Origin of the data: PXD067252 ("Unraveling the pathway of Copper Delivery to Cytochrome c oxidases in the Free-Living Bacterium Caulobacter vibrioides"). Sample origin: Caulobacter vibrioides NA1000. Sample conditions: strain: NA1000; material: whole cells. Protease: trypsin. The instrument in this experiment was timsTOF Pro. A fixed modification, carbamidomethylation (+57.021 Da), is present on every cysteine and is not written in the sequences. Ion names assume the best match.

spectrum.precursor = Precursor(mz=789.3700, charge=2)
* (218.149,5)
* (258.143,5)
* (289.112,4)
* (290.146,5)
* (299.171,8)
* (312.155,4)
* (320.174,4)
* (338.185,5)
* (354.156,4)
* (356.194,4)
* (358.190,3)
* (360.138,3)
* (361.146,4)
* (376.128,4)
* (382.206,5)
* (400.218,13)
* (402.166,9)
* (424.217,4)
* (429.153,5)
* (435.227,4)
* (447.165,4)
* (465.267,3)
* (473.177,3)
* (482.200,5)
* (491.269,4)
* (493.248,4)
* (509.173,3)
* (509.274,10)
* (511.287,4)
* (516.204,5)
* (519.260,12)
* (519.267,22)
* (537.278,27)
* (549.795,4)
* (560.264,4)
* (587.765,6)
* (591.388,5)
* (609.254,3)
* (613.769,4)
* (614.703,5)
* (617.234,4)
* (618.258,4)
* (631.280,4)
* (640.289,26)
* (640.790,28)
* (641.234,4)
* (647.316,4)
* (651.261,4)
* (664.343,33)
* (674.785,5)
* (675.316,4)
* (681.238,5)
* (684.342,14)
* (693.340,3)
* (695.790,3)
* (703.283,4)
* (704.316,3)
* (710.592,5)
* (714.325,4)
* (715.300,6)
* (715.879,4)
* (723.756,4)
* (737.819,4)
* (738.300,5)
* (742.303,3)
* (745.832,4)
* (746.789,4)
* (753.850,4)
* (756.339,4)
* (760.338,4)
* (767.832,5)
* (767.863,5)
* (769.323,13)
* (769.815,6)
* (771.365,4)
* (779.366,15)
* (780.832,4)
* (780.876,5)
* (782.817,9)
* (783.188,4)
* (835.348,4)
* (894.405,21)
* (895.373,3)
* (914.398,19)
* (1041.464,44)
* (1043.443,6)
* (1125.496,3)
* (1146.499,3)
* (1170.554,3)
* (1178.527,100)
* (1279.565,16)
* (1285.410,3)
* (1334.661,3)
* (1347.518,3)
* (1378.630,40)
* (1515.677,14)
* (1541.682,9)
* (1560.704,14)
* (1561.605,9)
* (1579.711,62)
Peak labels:
  290.146 y(2)
  664.343 y(6)
  779.366 y(7)
  894.405 y(8)
  1041.464 y(9)
  1178.527 y(10)
  1279.565 y(11)
  640.289 y(11)(2+)
  1378.630 y(12)
  753.850 y(13)(2+)
  299.171 b(3)
  400.218 b(4)
  537.278 b(5)
  684.342 b(6)
  914.398 b(8)
  519.260 y(4)-17
  647.316 y(6)-17
  631.280 y(11)-18(2+)
  382.206 b(4)-18
  519.267 b(5)-18
  338.185 internal VTH
  640.790 y(11)(2+) isotope
Possible peptides:
  AQVTHFDDGAVFDR - 99%
Mods: none
Molecular formula: C69H100N20O23
Calculated mass: 1576.7270 Da
Precursor error: -1.0 ppm
Backbone bonds with an ion: 9 of 13
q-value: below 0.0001
Taxon: Caulobacter vibrioides
Neutral mass: 1576.725 Da
Order taken from the database: G9-F12, D13-R14